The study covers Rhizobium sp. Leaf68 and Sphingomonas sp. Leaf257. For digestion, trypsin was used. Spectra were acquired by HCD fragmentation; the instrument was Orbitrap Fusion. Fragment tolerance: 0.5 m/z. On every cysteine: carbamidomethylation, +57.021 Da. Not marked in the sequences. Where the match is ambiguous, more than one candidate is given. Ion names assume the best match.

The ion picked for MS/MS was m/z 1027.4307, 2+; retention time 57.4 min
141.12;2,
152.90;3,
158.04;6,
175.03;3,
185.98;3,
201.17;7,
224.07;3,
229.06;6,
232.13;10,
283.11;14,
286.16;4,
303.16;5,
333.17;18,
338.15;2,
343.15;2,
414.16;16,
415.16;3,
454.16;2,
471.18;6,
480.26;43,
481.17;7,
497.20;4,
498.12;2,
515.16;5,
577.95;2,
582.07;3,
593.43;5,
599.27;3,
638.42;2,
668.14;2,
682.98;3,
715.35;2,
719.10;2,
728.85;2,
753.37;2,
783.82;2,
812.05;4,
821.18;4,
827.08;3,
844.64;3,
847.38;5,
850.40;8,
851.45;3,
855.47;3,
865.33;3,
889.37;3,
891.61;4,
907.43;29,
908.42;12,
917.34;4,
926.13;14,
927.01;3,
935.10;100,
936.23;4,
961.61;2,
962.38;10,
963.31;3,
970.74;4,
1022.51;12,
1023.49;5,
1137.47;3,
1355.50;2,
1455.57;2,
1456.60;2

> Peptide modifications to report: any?
No, none.

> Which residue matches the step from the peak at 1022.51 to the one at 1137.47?
Gap of 114.96 observed, consistent with residue mass 115.03 for aspartate (D).

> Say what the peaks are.
m/z 175.03: y1 +R
m/z 232.13: y2 +G
m/z 333.17: y3 +T
m/z 480.26: y4 +F
m/z 593.43: y5 +I
m/z 753.37: y6 +C
m/z 850.40: y7 +P
m/z 907.43: y8 +G
m/z 1022.51: y9 +D
m/z 1137.47: y10 +D
m/z 1455.57: y13 +TGC
m/z 935.10: y17++
m/z 185.98: b2 +NA
m/z 283.11: b3 +P
m/z 414.16: b4 +M
m/z 471.18: b5 +G
m/z 599.27: b6 +Q
m/z 917.34: b9 +TGC
m/z 926.13: y17-H2O++
m/z 454.16: b5-NH3
m/z 582.07: b6-NH3
m/z 415.16: b4 13C
m/z 481.17: y4 13C
m/z 851.45: y7 13C
m/z 908.42: y8 13C
m/z 1023.49: y9 13C
m/z 1456.60: y13 13C

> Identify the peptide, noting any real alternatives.
NAPMGQTGCDDGPCIFTGR (firm, 99%)

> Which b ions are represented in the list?
b2, b3, b4, b5, b6 and b9.

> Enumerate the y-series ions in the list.
y1, y2, y3, y4, y5, y6, y7, y8, y9, y10, y13 and y17.

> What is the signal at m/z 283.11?
Ion b3 is the peak at m/z 283.11: the first 3 residues (NAP), charge 1+.